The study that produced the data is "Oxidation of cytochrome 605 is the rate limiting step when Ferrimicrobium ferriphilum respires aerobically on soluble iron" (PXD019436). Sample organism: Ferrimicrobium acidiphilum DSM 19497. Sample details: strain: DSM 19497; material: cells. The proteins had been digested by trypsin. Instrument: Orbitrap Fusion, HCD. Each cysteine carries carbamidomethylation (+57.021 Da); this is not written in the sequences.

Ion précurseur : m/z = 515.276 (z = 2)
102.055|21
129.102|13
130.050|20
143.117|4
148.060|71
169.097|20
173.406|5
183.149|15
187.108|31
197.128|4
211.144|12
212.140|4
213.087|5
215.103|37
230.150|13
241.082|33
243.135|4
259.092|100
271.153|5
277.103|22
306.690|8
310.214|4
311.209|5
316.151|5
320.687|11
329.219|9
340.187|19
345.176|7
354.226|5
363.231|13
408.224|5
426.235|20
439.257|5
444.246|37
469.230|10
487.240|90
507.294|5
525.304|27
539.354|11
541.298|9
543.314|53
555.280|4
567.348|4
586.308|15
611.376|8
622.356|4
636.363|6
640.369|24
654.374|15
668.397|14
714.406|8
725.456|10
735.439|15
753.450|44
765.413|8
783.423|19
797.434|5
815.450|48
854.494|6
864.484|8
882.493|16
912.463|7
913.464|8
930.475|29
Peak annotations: 102.06 immonium E, 130.05 y1-H2O, 148.06 y1, 183.15 int(PI-CO), 187.11 a2, 197.13 int(VP), 211.14 int(PI), 212.14 int(TK-H2O), 215.10 b2, 230.15 int(TK), 243.14 int(IE), 259.09 y2-H2O, 277.10 y2, 310.21 int(VPI), 311.21 int(TKV-H2O), 316.15 b3, 320.69 b6²⁺, 329.22 int(TKV), 340.19 int(PIE), 345.18 int(DTK), 408.22 y7²⁺, 426.24 b4-H2O, 439.26 int(VPIE), 444.25 b4, 469.23 y4-H2O, 487.24 y4, 525.30 b5-H2O, 543.31 b5, 586.31 y5, 622.36 b6-H2O, 640.37 b6, 714.41 y6, 725.46 a7, 735.44 b7-H2O, 753.45 b7, 797.43 y7-H2O, 815.45 y7, 854.49 a8, 864.48 b8-H2O, 882.49 b8, 912.46 y8-H2O, 913.46 y8-H2O+i, 930.48 y8
Interpretation: VDTKVPIEE, 99%
PTMs: none
Molecular formula: C45H76N10O17
Intensity explained: 81%
Precursor neutral mass: 1028.537 Da